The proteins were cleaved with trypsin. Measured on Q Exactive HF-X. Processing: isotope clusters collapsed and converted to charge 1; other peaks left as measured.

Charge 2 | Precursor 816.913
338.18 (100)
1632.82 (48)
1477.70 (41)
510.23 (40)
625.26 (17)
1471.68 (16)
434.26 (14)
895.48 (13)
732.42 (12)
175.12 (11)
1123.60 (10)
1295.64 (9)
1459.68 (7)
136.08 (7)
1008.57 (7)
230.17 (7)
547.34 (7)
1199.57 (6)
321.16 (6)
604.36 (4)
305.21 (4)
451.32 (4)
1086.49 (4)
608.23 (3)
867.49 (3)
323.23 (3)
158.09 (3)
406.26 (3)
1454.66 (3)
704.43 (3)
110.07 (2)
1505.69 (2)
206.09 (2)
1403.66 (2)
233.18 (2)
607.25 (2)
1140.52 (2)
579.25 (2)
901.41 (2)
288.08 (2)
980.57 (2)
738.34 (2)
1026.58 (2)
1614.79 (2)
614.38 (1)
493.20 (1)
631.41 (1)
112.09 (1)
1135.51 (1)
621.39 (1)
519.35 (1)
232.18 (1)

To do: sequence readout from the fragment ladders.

Precursor m/z 816.913 at 2+ works out to 1631.811 Da neutral mass.

y series read C-terminus first; origin at water plus a proton (19.018):
y1 175.12: +156.10 = R
y2 338.18: +163.06 = Y
y4 510.23: +172.05 = a gap that fits D + G (order open)
y5 625.26: +115.03 = perhaps D
y6 738.34: +113.08 = L/I
y7 901.41: +163.07 = Y
y9 1086.49: +185.08 = a gap that fits A + N, or G + Q (order open)
y10 1199.57: +113.08 = L/I
From the final y ion to the full peptide (MH+): 433.25 = E with the terminal +304.21

b series from the N-terminal end, starting value H+ (1.007):
b1 434.26: +433.25 = E with the terminal +304.21
b2 547.34: +113.08 = L/I
b3 604.36: +57.02 = G
b4 732.42: +128.06 = Q
b5 895.48: +163.06 = Y
b6 1008.57: +113.09 = L/I
b7 1123.60: +115.03 = perhaps D
b9 1295.64: +172.04 = a gap that fits D + G (order open)
Last b ion to whole peptide (MH+, less water): 319.17 = a gap that fits R + Y (order open)

Sequence with mass gaps: [+304.2071]-ELGQYL[115.03 Da][172.04 Da]YR. Each L may be isoleucine.

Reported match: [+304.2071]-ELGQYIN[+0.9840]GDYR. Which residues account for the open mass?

Gap 115.03 -> N[+0.9840] (115.027)
Gap 172.04 -> GD (172.048)
The whole peptide comes to 1631.812 Da, against 1631.811 measured.

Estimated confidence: confident, 99%
Fragment ions: 112.09 [immonium R-17], 136.08 [immonium Y], 158.09 [y1-17], 175.12 [y1], 288.08 [internal N[+0.9840]GD], 305.21 [whole tag], 321.16 [y2-17], 338.18 [y2], 406.26 [a1], 434.26 [b1], 493.20 [y4-17], 510.23 [y4], 519.35 [a2], 547.34 [b2], 604.36 [b3], 607.25 [y5-18], 608.23 [y5-17], 625.26 [y5], 704.43 [a4], 732.42 [b4], 738.34 [y6], 867.49 [a5], 895.48 [b5], 901.41 [y7], 980.57 [a6], 1008.57 [b6], 1086.49 [y9], 1123.60 [b7], 1199.57 [y10], 1295.64 [b9], 1632.82 [prec]